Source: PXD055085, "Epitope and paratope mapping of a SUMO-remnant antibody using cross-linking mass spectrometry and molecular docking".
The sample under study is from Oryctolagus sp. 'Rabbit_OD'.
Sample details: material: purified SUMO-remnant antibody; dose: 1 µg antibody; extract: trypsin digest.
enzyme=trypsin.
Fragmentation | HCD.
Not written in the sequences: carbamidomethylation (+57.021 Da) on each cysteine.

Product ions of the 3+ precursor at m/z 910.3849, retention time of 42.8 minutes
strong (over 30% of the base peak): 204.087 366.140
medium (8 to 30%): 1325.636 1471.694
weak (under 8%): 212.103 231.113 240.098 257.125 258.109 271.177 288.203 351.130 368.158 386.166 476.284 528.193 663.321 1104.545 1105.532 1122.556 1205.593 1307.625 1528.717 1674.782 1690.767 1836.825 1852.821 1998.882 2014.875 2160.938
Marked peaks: y2 at 288.203 | y4 at 476.284 | b2 at 258.109 | b3 at 386.166 | y2-NH3 at 271.177 | b2-H2O at 240.098 | b3-H2O at 368.158 | HexNAc at 204.087 | HexHexNAc at 366.140 | Hex2HexNAc at 528.193 | Y1++ at 663.321 | Y0 at 1122.556 | Y1 at 1325.636 | Y1+Fuc at 1471.694 | Y2 at 1528.717 | Y2+Fuc at 1674.782 | Y3 at 1690.767 | Y4 at 1852.821 | Y5 at 2014.875 | int. QQ at 257.125
Match: EQQFN(HexNAc4Hex4Fuc1)STIR, 90%
Explained intensity: 89% | Bonds covered: 4 of 8 | Measured neutral mass: 2728.133 Da | Stretches of unproven order: E1-Q2, F4-N5, S6-T7, I8-R9